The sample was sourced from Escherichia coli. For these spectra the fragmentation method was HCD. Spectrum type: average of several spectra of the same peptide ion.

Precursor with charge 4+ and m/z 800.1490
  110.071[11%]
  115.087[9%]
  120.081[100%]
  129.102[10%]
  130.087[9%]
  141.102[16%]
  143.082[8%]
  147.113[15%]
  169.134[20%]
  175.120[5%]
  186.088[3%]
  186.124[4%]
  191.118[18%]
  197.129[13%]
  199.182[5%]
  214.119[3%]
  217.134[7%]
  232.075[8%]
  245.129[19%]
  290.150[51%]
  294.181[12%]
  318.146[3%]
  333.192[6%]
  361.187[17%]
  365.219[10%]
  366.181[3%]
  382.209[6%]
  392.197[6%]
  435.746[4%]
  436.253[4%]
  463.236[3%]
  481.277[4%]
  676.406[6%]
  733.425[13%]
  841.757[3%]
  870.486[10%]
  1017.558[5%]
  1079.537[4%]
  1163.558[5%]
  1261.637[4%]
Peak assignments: y1 = 147.113, y2 = 294.181, y3 = 365.219, y6 = 676.406, y7 = 733.425, y8 = 870.486, y8^2+ = 435.746, y9 = 1017.558, y21^2+ = 1163.558, b2 = 143.082, b3 = 290.150, b4 = 361.187, y1-H2O = 129.102, y1-NH3 = 130.087, a2 = 115.087, a4 = 333.192, PV-CO internal = 169.134, AN internal = 186.088, NV-CO internal = 186.124, PV internal = 197.129, NV internal = 214.119, FP-CO internal = 217.134, FP internal = 245.129, FAF internal = 366.181, PVAN internal = 382.209, PAPVA internal = 436.253, FAFP internal = 463.236, PVANV internal = 481.277, Imm-H = 110.071, Imm-F = 120.081
Putative IDs:
1) AAFAFPAPVANVESDVGC[Carbamidomethyl]LELFHGPTLAFK + a sodium ion in place of a proton (+21.982 Da) (site open), probable
Taxon: Escherichia coli